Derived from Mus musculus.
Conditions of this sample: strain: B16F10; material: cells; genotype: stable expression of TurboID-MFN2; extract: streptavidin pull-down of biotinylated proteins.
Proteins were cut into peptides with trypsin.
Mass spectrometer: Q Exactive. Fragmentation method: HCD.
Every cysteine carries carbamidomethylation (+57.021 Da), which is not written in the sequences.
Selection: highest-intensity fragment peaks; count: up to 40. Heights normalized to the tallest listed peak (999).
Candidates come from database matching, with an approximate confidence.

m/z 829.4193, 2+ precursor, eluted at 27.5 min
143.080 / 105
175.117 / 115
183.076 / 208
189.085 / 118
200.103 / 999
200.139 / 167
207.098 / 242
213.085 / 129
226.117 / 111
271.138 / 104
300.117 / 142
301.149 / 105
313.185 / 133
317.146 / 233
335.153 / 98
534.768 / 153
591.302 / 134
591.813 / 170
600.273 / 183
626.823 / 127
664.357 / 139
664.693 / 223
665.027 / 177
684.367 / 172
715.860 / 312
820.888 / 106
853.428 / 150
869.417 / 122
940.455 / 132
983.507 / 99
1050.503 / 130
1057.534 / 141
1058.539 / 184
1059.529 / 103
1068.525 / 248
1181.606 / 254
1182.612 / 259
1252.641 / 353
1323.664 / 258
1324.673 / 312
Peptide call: AQIQQFHSQIAAQTS (0.99)
Modifications: none; Calculated mass: 1656.8220 Da; Share of listed intensity explained: 63%; Bond coverage: 9 of 14; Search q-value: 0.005; Source protein: Kinectin (Ktn1, Q61595); Residues: 586-600; Taxon: Mus musculus; Neutral mass: 1656.824 Da; Termini: one end was not made by the enzyme; Residues the ladder does not order: A1-Q2, Q4-H7, T14-S15
Peak identities:
143.080	int AA
183.076	b2-NH3
189.085	y2-H2O
200.103	b2
207.098	y2
271.138	int AAQ
301.149	int AQT
313.185	b3
317.146	y3-H2O
335.153	y3
534.768	b9²⁺
591.302	b10²⁺
626.823	b11²⁺
853.428	b7
940.455	b8
1050.503	b9-H2O
1068.525	b9
1181.606	b10
1182.612	b10 iso1
1252.641	b11
1323.664	b12
1324.673	b12 iso1